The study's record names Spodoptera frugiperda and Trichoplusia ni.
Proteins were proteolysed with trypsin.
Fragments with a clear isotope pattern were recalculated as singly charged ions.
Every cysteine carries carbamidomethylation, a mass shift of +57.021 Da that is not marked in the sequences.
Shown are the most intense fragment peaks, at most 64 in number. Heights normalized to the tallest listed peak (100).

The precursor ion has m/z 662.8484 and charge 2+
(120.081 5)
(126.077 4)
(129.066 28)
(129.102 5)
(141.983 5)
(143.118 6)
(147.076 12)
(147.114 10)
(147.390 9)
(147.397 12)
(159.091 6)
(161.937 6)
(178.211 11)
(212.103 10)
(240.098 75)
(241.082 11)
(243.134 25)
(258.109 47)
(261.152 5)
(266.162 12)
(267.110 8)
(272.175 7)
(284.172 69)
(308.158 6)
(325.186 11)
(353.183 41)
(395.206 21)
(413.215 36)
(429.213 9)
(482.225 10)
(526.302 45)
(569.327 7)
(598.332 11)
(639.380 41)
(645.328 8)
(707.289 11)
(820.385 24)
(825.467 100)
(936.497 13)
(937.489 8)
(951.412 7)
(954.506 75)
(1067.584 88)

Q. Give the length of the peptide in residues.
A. The peptide is 10 residues long.

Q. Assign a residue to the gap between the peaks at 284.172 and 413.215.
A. Gap 129.043: glutamate (E), residue mass 129.043.

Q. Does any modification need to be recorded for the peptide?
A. Nope.

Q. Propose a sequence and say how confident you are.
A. EQLEWLIEHK
How sure: confident, 99%
Lower-ranked matches: n/a

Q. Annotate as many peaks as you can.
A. 825.467 [y6], 1067.584 [y8], 954.506 [y7], 240.098 [b2-H2O], 284.172 [y2], 258.109 [b2], 526.302 [y4], 639.380 [y5], 353.183 [b3-H2O], 413.215 [y3], 243.134 [LE internal], 395.206 [y3-H2O], 936.497 [y7-H2O], 266.162 [y2-H2O], 598.332 [y9 2+], 241.082 [b2-NH3], 482.225 [b4-H2O], 147.114 [y1], 429.213 [LEW internal], 937.489 [y7-NH3], 267.110 [EH internal], 159.091 [imm(W)], 129.102 [y1-H2O]

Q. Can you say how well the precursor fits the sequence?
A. Error 0.0 ppm vs. calculated m/z 662.8484.

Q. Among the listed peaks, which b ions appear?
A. b2.

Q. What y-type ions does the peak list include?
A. y1, y2, y3, y4, y5, y6, y7, y8 and y9.